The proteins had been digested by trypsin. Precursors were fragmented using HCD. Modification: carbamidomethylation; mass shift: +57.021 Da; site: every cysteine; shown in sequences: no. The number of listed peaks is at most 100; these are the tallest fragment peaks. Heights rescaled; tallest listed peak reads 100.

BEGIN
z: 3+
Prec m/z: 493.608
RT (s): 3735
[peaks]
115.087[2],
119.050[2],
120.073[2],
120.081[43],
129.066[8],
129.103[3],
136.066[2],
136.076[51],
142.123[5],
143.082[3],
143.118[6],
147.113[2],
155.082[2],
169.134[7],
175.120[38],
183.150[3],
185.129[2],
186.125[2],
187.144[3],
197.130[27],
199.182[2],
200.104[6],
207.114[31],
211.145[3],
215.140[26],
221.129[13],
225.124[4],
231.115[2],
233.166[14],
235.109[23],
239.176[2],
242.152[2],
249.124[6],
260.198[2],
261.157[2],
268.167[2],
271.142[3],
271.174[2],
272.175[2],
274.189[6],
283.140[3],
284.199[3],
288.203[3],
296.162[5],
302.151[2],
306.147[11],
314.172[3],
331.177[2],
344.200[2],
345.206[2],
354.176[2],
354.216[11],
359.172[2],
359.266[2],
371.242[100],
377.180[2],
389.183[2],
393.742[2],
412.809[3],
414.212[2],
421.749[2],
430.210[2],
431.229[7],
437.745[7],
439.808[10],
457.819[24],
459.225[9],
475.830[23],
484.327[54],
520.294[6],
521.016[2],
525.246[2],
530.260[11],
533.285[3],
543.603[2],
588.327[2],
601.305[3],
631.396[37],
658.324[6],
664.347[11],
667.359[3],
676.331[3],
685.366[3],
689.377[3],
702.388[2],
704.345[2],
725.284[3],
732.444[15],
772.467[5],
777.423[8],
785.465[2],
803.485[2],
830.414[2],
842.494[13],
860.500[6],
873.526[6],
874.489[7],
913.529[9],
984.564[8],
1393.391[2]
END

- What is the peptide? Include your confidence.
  {"EIAYAAGATFLPVR": "99%"}

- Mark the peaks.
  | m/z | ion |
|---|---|
| 115.087 | int. AA-CO |
| 120.081 | imm(F) |
| 129.066 | int. AG |
| 136.076 | imm(Y) |
| 143.082 | int. AA |
| 169.134 | int. PV-CO |
| 175.120 | y1 |
| 183.150 | int. LP-CO |
| 185.129 | int. IA |
| 186.125 | y3(2+) |
| 197.130 | int. PV |
| 200.104 | int. AAG |
| 207.114 | int. AY-CO |
| 211.145 | int. LP |
| 215.140 | a2 |
| 221.129 | int. TF-CO |
| 225.124 | b2-H2O |
| 231.115 | int. TF-H2O |
| 235.109 | int. AY |
| 249.124 | int. TF |
| 271.142 | int. AAGA |
| 274.189 | y2 |
| 296.162 | b3-H2O |
| 306.147 | int. AYA |
| 314.172 | b3 |
| 354.216 | y3-NH3 |
| 371.242 | y3 |
| 421.749 | y8-H2O(2+) |
| 459.225 | b4-H2O |
| 484.327 | y4 |
| 530.260 | b5-H2O |
| 601.305 | b6-H2O |
| 631.396 | y5 |
| 658.324 | b7-H2O |
| 676.331 | b7 |
| 732.444 | y6 |
| 785.465 | y7-H2O |
| 803.485 | y7 |
| 830.414 | b9-H2O |
| 842.494 | y8-H2O |
| 860.500 | y8 |
| 913.529 | y9-H2O |
| 984.564 | y10-H2O |

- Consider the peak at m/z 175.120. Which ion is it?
  The ion at m/z 175.120 is y1, corresponding to the last residue (R), charge 1+.

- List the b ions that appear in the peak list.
  b3 and b7.

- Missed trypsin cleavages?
  No site was missed.